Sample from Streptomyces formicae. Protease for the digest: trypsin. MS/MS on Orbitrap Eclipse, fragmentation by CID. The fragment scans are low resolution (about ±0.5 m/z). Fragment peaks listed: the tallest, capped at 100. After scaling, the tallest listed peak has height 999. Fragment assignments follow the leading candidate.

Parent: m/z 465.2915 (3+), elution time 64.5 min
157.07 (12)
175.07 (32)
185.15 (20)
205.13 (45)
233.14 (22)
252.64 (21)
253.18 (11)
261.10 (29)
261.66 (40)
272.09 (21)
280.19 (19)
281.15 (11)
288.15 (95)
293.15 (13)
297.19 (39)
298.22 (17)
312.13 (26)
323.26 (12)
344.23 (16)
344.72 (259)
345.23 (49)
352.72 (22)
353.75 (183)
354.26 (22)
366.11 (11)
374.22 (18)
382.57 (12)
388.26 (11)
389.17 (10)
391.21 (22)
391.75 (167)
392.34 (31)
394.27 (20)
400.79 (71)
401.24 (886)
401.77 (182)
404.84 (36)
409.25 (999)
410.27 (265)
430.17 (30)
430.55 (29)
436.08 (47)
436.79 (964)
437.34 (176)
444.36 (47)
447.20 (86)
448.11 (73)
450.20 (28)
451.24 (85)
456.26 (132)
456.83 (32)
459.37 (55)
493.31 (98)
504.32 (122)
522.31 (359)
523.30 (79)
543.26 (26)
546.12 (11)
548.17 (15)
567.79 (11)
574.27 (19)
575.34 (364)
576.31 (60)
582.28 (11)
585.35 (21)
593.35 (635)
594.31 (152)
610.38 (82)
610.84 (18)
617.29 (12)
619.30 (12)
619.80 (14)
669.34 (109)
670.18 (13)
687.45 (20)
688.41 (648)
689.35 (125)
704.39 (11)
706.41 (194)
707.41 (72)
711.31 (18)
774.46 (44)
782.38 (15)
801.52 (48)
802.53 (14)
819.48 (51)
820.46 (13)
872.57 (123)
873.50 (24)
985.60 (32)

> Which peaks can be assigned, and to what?
mz,ion
175.07,y1+
205.13,y3++
261.66,y4++
288.15,b3++ or y5-H2O++
297.19,y5++
312.13,y2+
344.72,b4++ or y6-H2O++
353.75,y6++
391.21,y3-H2O+
401.24,b5++
409.25,y3+
436.79,b6++
493.31,b7++
504.32,b2+
522.31,y4+
523.30,y4+ iso1
575.34,b3+
593.35,y5+
594.31,y5+ iso1
610.38,b9++
688.41,b4+
689.35,b4+ iso1
706.41,y6+
707.41,y6+ iso1
801.52,b5+
802.53,b5+ iso1
819.48,y7+
820.46,y7+ iso1
872.57,b6+
985.60,b7+

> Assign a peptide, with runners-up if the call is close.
{"(tmtpro)-QAALLALPHR": "99%"}